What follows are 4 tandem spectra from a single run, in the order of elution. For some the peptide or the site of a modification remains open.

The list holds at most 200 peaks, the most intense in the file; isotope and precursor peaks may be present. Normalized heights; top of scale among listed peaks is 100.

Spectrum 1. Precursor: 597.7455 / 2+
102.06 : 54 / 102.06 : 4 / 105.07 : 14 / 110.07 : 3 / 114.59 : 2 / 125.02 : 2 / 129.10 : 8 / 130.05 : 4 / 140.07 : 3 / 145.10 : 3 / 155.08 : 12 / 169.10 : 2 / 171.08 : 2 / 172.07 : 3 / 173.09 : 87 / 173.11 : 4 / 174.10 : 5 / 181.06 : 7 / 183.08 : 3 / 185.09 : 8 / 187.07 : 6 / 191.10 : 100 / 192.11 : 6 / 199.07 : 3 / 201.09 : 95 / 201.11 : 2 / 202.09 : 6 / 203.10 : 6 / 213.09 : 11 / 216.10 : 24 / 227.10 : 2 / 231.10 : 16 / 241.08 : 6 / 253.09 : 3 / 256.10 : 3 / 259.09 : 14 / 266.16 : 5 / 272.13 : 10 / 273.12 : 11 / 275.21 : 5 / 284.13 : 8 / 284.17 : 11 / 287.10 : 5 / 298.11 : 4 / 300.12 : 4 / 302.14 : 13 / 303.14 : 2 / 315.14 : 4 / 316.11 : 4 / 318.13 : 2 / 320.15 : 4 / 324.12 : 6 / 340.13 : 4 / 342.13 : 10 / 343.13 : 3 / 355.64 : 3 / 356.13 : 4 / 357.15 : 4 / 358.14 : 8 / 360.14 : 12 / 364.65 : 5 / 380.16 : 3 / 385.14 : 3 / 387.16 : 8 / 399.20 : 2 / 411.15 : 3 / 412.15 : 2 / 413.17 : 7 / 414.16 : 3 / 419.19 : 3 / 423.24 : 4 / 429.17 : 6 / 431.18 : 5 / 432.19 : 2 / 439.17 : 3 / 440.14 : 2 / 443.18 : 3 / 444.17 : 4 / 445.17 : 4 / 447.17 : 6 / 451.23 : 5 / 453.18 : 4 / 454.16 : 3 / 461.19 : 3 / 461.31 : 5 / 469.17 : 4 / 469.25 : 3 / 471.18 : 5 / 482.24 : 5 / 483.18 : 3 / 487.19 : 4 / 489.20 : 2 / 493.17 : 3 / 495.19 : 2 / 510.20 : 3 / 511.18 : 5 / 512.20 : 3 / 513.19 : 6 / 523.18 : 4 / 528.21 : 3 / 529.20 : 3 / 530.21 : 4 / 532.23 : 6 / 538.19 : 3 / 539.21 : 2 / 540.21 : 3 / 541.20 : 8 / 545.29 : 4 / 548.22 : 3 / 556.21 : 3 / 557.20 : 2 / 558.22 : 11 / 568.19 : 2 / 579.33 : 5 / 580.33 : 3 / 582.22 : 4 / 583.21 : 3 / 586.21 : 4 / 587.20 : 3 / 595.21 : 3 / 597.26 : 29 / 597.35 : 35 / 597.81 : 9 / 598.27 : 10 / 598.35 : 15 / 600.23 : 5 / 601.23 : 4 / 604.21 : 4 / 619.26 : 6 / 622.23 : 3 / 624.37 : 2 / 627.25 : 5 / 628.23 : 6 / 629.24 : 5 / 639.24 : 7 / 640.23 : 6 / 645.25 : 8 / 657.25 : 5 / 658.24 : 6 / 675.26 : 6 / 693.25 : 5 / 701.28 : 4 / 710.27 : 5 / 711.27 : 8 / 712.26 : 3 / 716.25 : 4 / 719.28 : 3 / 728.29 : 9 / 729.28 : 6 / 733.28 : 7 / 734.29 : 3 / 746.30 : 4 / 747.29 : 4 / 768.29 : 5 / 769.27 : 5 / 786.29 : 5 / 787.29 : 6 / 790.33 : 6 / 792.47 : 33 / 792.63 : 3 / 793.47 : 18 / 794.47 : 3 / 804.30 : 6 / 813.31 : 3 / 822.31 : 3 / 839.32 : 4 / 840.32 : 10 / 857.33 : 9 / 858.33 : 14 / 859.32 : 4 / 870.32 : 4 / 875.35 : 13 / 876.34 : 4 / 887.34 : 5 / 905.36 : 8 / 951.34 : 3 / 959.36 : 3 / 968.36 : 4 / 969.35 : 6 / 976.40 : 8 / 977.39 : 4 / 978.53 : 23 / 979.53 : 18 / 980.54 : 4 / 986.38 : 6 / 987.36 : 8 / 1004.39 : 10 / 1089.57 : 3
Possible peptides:
* AEADGNSTEETA (firm)
Precursor error: +6.7 ppm
Marked peaks: 191.10 is y(2) | 201.09 is b(2) | 173.09 is a(2) | 102.06 is immonium E | 231.10 is internal TE | 259.09 is internal EE | 858.33 is b(9)-NH3 | 302.14 is y(3)-H2O | 875.35 is b(9) | 360.14 is internal TEE | 213.09 is internal TE-H2O | 558.22 is b(6) | 272.13 is b(3) | 342.13 is internal TEE-H2O | 1004.39 is b(10) | 728.29 is b(8)-H2O | 857.33 is b(9)-H2O | 645.25 is b(7) | 905.36 is y(9)-H2O | 358.14 is internal ADGN | 387.16 is b(4) | 976.40 is y(10)-H2O | 541.20 is b(6)-NH3 | 987.36 is b(10)-NH3 | 202.09 is b(2) M+1 | 187.07 is internal AD | 192.11 is y(2) M+1 | 628.23 is b(7)-NH3 | 619.26 is y(6)-H2O | 729.28 is b(8)-NH3 | 986.38 is b(10)-H2O | 203.10 is internal TE-CO | 532.23 is y(5)-H2O | 790.33 is y(8)-H2O | 241.08 is internal EE-H2O | 447.17 is internal STEE | 287.10 is internal DGN | 174.10 is a(2) M+1 | 627.25 is b(7)-H2O | 431.18 is y(4)-H2O | 298.11 is internal EAD-H2O | 977.39 is y(10)-NH3 | 316.11 is internal EAD | 444.17 is b(5) | 320.15 is y(3) | 859.32 is b(9)-NH3 M+1 | 746.30 is b(8) | 300.12 is internal STE-H2O | 461.19 is internal TEET | 172.07 is internal GN | 540.21 is b(6)-H2O | 183.08 is b(2)-H2O | 318.13 is internal STE | 432.19 is y(4)-H2O M+1 | 303.14 is y(3)-H2O M+1

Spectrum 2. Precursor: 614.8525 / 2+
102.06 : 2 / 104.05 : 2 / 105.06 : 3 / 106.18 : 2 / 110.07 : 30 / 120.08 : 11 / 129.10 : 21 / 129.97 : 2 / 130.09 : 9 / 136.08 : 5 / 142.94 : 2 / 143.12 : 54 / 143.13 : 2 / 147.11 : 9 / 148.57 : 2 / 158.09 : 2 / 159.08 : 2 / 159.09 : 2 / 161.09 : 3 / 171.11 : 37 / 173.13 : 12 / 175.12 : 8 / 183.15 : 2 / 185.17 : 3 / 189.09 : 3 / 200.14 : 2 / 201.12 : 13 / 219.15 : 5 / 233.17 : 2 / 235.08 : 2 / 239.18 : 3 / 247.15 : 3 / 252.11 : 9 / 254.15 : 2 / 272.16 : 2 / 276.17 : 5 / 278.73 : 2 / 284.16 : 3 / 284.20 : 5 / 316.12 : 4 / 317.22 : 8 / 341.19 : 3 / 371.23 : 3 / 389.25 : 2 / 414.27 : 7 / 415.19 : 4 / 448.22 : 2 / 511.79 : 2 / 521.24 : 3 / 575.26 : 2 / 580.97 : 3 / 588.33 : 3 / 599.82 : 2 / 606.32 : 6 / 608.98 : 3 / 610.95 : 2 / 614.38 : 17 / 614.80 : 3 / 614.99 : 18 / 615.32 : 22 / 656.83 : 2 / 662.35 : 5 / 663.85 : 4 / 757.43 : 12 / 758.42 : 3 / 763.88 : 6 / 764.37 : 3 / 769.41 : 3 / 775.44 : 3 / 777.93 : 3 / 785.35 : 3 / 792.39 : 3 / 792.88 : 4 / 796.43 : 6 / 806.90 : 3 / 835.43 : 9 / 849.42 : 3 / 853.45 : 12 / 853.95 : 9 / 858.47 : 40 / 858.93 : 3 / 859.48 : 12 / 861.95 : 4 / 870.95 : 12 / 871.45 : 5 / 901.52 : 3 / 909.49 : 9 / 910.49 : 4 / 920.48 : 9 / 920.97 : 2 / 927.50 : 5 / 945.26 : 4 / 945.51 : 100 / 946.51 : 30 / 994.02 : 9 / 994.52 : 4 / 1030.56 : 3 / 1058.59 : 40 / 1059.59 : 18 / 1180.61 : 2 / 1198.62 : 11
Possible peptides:
* GLLSATPEAITR (tentative)
Marked peaks: 945.51 is y(9) | 143.12 is a(2) | 1058.59 is y(10) | 858.47 is y(8) | 171.11 is b(2) | 946.51 is y(9) M+1 | 1059.59 is y(10) M+1 | 201.12 is internal LS | 173.13 is internal LS-CO | 859.48 is y(8) M+1 | 175.12 is y(1) | 927.50 is y(9)-H2O | 284.20 is b(3) | 276.17 is y(2) | 371.23 is b(4) | 769.41 is b(8) | 272.16 is internal LSA | 158.09 is y(1)-NH3 | 102.06 is immonium E | 389.25 is y(3) | 159.08 is internal SA

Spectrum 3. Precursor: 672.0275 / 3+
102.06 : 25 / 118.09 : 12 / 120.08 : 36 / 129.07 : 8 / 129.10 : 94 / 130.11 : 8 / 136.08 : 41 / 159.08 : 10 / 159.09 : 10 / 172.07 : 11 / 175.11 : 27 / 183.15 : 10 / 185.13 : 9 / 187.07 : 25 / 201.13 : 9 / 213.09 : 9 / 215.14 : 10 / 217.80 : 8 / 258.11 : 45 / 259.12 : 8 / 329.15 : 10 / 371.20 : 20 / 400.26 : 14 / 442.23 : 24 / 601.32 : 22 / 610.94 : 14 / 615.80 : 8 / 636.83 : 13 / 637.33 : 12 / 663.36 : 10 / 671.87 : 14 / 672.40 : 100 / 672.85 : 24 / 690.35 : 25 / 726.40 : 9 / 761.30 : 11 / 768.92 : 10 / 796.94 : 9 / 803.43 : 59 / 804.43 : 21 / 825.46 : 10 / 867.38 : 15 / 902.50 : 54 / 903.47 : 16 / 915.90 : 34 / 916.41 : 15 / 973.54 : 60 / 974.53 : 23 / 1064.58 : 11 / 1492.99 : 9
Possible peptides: no reliable match

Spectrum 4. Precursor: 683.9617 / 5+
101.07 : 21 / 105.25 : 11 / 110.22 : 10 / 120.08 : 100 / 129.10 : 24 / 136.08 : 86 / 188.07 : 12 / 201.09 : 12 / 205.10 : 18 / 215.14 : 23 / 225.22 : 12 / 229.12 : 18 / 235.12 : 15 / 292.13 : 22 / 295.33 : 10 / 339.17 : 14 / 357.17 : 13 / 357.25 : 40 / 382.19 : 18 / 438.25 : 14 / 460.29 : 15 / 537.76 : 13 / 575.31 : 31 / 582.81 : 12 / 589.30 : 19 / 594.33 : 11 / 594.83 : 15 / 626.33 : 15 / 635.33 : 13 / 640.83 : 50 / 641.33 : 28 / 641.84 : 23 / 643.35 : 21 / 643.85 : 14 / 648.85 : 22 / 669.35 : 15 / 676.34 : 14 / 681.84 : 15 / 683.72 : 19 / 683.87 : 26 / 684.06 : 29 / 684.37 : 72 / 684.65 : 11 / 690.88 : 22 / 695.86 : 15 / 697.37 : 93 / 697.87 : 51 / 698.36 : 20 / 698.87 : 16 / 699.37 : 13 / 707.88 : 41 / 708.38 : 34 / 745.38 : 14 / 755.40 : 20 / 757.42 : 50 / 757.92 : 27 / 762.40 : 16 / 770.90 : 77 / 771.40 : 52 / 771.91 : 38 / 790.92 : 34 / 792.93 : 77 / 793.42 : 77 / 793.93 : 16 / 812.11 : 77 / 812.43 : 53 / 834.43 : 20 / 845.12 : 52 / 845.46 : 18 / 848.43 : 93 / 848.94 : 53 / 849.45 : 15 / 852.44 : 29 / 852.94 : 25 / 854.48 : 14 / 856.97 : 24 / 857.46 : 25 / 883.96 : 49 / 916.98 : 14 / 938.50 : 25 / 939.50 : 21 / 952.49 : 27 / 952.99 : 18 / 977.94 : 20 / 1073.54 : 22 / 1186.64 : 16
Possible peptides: not identified

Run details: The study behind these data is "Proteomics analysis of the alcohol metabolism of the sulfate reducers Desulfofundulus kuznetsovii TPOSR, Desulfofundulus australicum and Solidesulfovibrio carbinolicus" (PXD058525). Sample conditions: material: cells; genotype: wild type; treatment: electron donor: ethanol; dose: 20 mM; medium: sulfate basal medium with cobalt and vitamin B12; time: mid-exponential phase. The enzyme used for digestion was trypsin. MS instrument: Orbitrap Exploris 480 | fragmentation: HCD.